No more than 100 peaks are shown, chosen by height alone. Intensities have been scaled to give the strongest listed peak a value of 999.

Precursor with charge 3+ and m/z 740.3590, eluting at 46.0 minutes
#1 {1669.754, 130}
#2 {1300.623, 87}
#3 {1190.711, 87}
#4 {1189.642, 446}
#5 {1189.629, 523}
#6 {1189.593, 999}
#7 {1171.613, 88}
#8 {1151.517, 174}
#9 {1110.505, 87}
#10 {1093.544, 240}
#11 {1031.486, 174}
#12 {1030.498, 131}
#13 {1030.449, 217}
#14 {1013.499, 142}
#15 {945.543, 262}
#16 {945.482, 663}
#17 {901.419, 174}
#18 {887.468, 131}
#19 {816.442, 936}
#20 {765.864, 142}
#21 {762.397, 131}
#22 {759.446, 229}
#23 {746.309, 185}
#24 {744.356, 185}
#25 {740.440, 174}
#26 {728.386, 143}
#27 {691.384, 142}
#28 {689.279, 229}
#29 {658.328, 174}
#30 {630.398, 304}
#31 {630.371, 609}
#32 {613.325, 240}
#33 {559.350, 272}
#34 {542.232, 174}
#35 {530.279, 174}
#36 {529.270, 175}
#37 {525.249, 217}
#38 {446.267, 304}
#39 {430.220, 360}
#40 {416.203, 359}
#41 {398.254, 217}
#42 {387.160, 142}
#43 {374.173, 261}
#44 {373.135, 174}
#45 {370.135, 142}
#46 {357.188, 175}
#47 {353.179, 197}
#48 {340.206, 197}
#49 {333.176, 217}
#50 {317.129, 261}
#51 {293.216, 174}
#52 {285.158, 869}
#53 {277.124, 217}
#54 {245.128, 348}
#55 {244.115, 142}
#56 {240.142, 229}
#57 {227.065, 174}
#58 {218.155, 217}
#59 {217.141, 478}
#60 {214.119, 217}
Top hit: VNAMIEDQEPFEGEALLDAK 99%
PTMs: none; Formula: C96H151N23O35S; Precursor mass error: +4.0 ppm; Share of listed intensity explained: 58%; Bond coverage: 15 of 19; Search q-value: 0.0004; Order not shown by the fragments: V1-N2, D7-Q8, P10-F11, A19-K20
Fragment assignments:
mz,ion
214.119,b2
217.141,internal-MI-CO
218.155,y2
245.128,internal-MI
277.124,internal-FE
285.158,b3
317.129,internal-NAM
333.176,y3
373.135,internal-EDQ
374.173,internal-MIE
387.160,internal-EGEA
416.203,b4
430.220,internal-NAMI
446.267,y4
529.270,b5
559.350,y5
630.371,y6
658.328,b6
759.446,y7
816.442,y8
901.419,b8
945.482,y9
1030.449,b9
1110.505,b10-NH3
1171.613,y11-H2O
1189.593,y11
1300.623,y12-H2O

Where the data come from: Species listed for the study: Arabidopsis thaliana and Zea mays. Protein digestion was performed with trypsin. Run on TripleTOF 5600.